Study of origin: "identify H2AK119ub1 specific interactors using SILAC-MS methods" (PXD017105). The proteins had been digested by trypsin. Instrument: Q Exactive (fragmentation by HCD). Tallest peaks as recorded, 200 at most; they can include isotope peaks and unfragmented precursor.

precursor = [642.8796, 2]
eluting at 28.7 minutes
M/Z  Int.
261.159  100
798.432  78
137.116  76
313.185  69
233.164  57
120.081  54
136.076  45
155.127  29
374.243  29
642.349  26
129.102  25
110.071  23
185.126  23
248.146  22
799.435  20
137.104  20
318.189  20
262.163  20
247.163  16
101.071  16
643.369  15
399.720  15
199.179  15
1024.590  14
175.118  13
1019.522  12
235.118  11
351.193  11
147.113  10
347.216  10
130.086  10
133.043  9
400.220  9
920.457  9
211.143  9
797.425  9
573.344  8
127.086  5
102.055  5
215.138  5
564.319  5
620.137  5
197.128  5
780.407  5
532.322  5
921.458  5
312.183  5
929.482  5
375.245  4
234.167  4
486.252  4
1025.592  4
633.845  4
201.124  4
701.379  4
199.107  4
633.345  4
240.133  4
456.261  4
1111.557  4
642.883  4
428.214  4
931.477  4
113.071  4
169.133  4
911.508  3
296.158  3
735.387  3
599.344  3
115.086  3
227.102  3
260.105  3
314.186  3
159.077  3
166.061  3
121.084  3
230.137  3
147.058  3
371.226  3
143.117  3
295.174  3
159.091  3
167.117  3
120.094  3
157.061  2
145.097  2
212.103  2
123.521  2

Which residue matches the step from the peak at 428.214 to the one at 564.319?
The gap equals 136.105 and corresponds to lysine (K) with a heavy SILAC label, which has a residue mass of 136.109.

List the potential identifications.
LFLLPHK(+8)DQR(+10)
Confidence: 99%

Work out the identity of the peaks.
101.071	immonium Q
110.071	immonium H
120.081	immonium F
121.084	immonium F M+1
167.117	y1-H2O
185.126	y1
211.143	internal LP
233.164	a2
234.167	a2 M+1
235.118	internal PH
261.159	b2
262.163	b2 M+1
295.174	y2-H2O
296.158	y2-NH3
313.185	y2
314.186	y2 M+1
351.193	y5++
371.226	internal PHK(+8)
374.243	b3
375.245	b3 M+1
399.720	y6++
400.220	y6++ M+1
428.214	y3
456.261	y7++
486.252	internal PHK(+8)D
564.319	y4
642.883	precursor++
701.379	y5
798.432	y6
799.435	y6 M+1
911.508	y7
1024.590	y8
1025.592	y8 M+1